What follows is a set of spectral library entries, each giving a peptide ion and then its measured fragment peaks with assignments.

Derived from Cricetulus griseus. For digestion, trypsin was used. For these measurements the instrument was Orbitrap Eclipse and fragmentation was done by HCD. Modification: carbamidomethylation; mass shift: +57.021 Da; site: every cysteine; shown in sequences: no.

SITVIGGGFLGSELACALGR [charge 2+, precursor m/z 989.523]
152.58, 2
156.41, 2
162.75, 4
162.86, 2
173.13, 14 (a2)
175.12, 4 (y1)
183.11, 3 (b2-H2O)
185.16, 3 (int(VI-CO))
196.64, 2
201.12, 17 (b2)
205.14, 2
213.16, 3 (int(VI))
215.14, 4 (int(IT))
232.14, 9 (y2)
242.08, 2
284.16, 28 (b3-H2O)
302.17, 23 (b3)
314.21, 2 (int(ITV))
345.22, 3 (y3)
355.23, 4
359.17, 2
373.24, 4 (a4)
383.23, 44 (b4-H2O)
401.24, 19 (b4)
404.23, 4
416.26, 4 (y4)
422.24, 2
432.23, 3
438.65, 2
440.25, 4
486.33, 3 (a5)
496.31, 4 (b5-H2O)
514.32, 3 (b5)
576.29, 9 (y5)
614.33, 3
647.33, 11 (y6)
663.86, 2
667.38, 2 (b8-H2O)
674.34, 2
685.39, 2 (b8)
697.37, 5
735.95, 2
745.37, 2
760.41, 8 (y7)
769.38, 2
780.43, 2
789.41, 5 (y16++)
814.43, 3
832.45, 4
859.43, 3
868.44, 2
875.44, 2
889.45, 8 (y8)
972.50, 3
976.49, 8 (y9)
980.49, 2
980.97, 3
1017.24, 2
1017.55, 3
1033.51, 45 (y10)
1054.10, 3
1054.58, 3
1055.25, 3
1118.13, 3
1124.50, 3
1146.59, 26 (y11)
1231.61, 3
1293.66, 11 (y12)
1314.66, 3
1350.67, 14 (y13)
1368.68, 2
1407.70, 30 (y14)
1408.69, 14
1446.69, 3
1464.72, 100 (y15)
1466.74, 5
1577.81, 34 (y16)
1582.36, 3
1676.88, 4 (y17)
ID confidence: 99%

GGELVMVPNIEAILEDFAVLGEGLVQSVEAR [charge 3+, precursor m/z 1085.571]
235.20, 12
244.09, 14 (b3)
246.16, 20 (y2)
319.17, 20
357.18, 15 (b4)
375.20, 18 (y3)
390.21, 16
428.24, 12
456.25, 23 (b5)
474.24, 17
525.28, 12
553.27, 24
555.31, 14
561.30, 20 (y5)
587.29, 37 (b6)
658.36, 15 (a7)
666.36, 21
686.35, 53 (b7)
689.36, 27 (y6)
709.41, 16
753.39, 66
788.43, 30 (y7)
843.34, 12
866.47, 27
880.47, 16
958.53, 49 (y9)
959.52, 16
965.53, 38
966.56, 19
995.50, 17
1036.57, 35
1087.56, 19 (y10)
1143.57, 14
1144.59, 100 (y11)
1164.63, 43
1166.66, 14
1213.62, 22
1214.60, 22
1257.67, 41 (y12)
1277.74, 32
1312.68, 19
1313.65, 15
1348.73, 32
1349.76, 22
1356.73, 24 (y13)
1932.05, 14
2438.80, 13
ID confidence: 99%

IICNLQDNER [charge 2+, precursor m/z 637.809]
133.04, 18 (imm. C(cam))
136.08, 3
147.11, 9
157.10, 6
175.12, 12 (y1)
184.07, 2
187.11, 3
199.18, 62 (a2)
201.12, 6
217.08, 2
227.17, 17 (b2)
229.12, 3
230.06, 2
234.14, 4
240.13, 2
242.15, 3 (int(LQ))
244.09, 2 (int(QD))
257.16, 3
258.05, 2
258.14, 4
262.15, 2
272.12, 18
274.12, 7 (int(IC))
275.08, 13 (int(CN))
275.17, 3
302.13, 2
303.14, 2
304.16, 2 (y2)
335.19, 4
336.19, 5
357.21, 2
358.21, 2
360.17, 2
371.14, 1
385.21, 2
387.21, 7 (b3)
388.16, 7 (int(ICN))
388.26, 2
401.18, 2
404.18, 2
418.20, 12 (y3)
430.24, 6
435.71, 2 (y7-H2O++)
436.21, 3
444.71, 2 (y7++)
450.21, 3
451.22, 7
456.22, 1
473.20, 2
484.22, 3 (b4-NH3)
499.19, 2
501.25, 5
501.33, 2
507.70, 3
515.72, 3 (y8-H2O++)
516.21, 10
524.72, 12 (y8++)
533.23, 16 (y4)
544.27, 2
545.29, 2
572.75, 2 (y9-NH3++)
581.26, 3 (y9++)
614.32, 2
619.32, 8
628.32, 4
628.83, 6
631.32, 7
632.32, 8
643.29, 5
644.27, 5 (y5-NH3)
660.31, 2
661.29, 32 (y5)
671.27, 2
688.36, 7
756.36, 2 (y6-H2O)
759.38, 3
760.36, 11
761.36, 17
773.39, 3
774.37, 21 (y6)
871.39, 8 (y7-NH3)
874.41, 2
886.48, 6
888.41, 47 (y7)
899.38, 5
931.44, 4
999.56, 5
1002.48, 4
1030.44, 2 (y8-H2O)
1031.42, 14 (y8-NH3)
1044.58, 3
1048.44, 100 (y8)
1059.40, 4
1117.52, 5
1127.61, 2
1128.59, 1
1144.48, 2
1145.61, 4
1161.53, 10 (y9)
1172.48, 2
ID confidence: 99%

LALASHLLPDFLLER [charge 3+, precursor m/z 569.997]
152.72, 2
156.10, 4
157.13, 10 (a2)
173.13, 9
175.12, 3 (y1)
183.11, 4
185.13, 8 (b2)
201.12, 100
201.15, 3
213.09, 2
215.14, 3
217.08, 2
217.13, 2
225.10, 2
229.12, 23
243.13, 5
245.13, 5
261.12, 2
288.20, 2
294.18, 7
338.21, 2 (int(LLE-H2O))
339.72, 2
356.22, 4 (int(LLE))
358.16, 16
360.16, 2 (int(PDF))
373.23, 2
391.23, 36
409.22, 4 (int(LASH))
417.25, 7 (y3)
445.24, 5 (y7++)
458.28, 2
470.04, 2
471.24, 5
522.31, 6
530.33, 4 (y4)
535.32, 2
537.29, 2
554.29, 14
555.30, 14
565.35, 2
593.34, 5 (b6)
600.28, 3
626.85, 3 (y10++)
627.36, 2
635.39, 3
667.38, 8
668.39, 12
677.40, 7 (y5)
706.42, 8 (b7)
707.41, 2
717.38, 2
762.43, 7 (y13++)
780.46, 8
781.47, 15
792.42, 4 (y6)
797.95, 4 (y14++)
819.50, 4 (b8)
889.48, 22 (y7)
891.49, 4
892.50, 6
909.51, 10
910.51, 38
1002.55, 10 (y8)
1115.65, 4 (y9)
1178.67, 3 (b11)
1257.59, 2
1264.61, 2
1468.77, 2
ID confidence: 99%